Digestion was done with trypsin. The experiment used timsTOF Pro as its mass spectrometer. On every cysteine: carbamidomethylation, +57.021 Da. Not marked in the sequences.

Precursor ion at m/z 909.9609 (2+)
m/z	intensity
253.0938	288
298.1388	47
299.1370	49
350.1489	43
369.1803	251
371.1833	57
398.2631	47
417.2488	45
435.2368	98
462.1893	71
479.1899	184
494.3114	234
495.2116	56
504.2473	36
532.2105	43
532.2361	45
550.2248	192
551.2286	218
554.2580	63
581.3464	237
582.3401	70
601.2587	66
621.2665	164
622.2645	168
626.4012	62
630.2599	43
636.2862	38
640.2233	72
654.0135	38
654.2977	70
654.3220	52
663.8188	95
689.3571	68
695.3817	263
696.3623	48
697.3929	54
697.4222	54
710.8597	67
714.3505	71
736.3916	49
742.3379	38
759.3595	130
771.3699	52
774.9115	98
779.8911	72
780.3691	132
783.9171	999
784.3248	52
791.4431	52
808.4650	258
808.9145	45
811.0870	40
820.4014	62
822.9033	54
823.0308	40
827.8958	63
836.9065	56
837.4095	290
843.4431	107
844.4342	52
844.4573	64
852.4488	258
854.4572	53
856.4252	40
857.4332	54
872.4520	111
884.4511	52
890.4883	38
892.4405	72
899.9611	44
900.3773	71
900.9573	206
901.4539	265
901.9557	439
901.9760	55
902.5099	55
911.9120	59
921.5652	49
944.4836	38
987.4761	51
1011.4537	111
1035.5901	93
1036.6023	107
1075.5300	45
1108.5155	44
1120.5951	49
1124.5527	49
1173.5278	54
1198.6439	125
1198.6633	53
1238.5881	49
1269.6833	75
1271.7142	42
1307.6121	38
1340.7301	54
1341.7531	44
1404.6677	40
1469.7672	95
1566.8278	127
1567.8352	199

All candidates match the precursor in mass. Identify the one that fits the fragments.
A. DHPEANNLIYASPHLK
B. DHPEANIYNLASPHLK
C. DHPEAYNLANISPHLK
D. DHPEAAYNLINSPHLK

D

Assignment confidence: 99%
Identified fragments:
y4 494.3114
y5 581.3464
y6 695.3817
y7 808.4650
y8 921.5652
y9 1035.5901
y10 1198.6633
y11 1269.6833
y12 1340.7301
y13 1469.7672
y14 1566.8278
y14(2+) 783.9171
y15(2+) 852.4488
b2 253.0938
b3 350.1489
b4 479.1899
b5 550.2248
b6 621.2665
b7 784.3248
b9 1011.4537
b10 1124.5527
b11 1238.5881
b14(2+) 780.3691
b15(2+) 836.9065
y7-NH3 791.4431
y14-H2O(2+) 774.9115
y15-H2O(2+) 843.4431
b5-H2O 532.2105
b10-NH3(2+) 554.2580
b12-H2O 1307.6121
b12-H2O(2+) 654.2977
b13-H2O 1404.6677
b14-H2O(2+) 771.3699
b15-H2O(2+) 827.8958
precursor-H2O(2+) 900.9573
precursor-NH3(2+) 901.4539
internal PEA 298.1388
internal NSP 299.1370
internal PEAA 369.1803
internal SPHL 435.2368
precursor-NH3(2+) M+1 901.9557
y9 M+1 1036.6023
y14 M+1 1567.8352